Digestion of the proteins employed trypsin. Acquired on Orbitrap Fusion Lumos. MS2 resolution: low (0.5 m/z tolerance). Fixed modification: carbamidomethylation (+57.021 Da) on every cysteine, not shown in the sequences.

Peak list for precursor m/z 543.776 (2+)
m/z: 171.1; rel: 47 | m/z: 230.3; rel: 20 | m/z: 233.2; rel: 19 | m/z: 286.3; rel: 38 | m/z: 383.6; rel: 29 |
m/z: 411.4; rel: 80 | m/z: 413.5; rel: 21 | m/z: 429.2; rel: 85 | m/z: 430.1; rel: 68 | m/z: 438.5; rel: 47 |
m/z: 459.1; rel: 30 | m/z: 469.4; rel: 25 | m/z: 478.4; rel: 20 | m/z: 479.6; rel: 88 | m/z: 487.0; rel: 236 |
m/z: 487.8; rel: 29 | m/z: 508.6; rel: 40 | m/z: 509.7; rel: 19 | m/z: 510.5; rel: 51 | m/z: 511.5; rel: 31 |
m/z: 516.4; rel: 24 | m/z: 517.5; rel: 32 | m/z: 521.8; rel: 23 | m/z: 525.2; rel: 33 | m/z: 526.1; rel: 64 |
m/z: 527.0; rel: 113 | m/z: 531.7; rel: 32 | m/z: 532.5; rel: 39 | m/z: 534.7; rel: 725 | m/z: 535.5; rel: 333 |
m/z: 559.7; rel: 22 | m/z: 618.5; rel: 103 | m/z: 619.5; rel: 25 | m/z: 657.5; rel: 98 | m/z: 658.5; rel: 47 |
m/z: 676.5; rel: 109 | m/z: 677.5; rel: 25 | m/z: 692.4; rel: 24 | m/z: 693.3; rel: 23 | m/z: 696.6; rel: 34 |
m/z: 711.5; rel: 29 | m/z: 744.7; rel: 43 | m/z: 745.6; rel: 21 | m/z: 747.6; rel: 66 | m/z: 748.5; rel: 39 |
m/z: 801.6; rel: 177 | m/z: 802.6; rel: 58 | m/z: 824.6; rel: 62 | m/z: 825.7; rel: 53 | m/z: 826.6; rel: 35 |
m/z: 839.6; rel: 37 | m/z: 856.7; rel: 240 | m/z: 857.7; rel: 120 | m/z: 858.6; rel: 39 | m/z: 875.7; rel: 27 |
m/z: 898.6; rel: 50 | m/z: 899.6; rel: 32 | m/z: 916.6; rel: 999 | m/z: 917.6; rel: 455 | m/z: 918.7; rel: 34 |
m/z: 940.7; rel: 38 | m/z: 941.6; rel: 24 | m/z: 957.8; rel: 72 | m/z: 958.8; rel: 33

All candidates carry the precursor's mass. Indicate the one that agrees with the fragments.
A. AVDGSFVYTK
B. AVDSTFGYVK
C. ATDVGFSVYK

(A)

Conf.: high, 99%
Matched peaks: 230.3 is y2-H2O, 286.3 is b3, 411.4 is y3, 510.5 is y4, 534.7 is precursor-H2O++, 657.5 is y5, 676.5 is b7, 677.5 is b7 M+1, 801.6 is y7, 802.6 is y7 M+1, 839.6 is b8, 898.6 is y8-H2O, 916.6 is y8, 917.6 is y8 M+1, 940.7 is b9, 941.6 is b9 M+1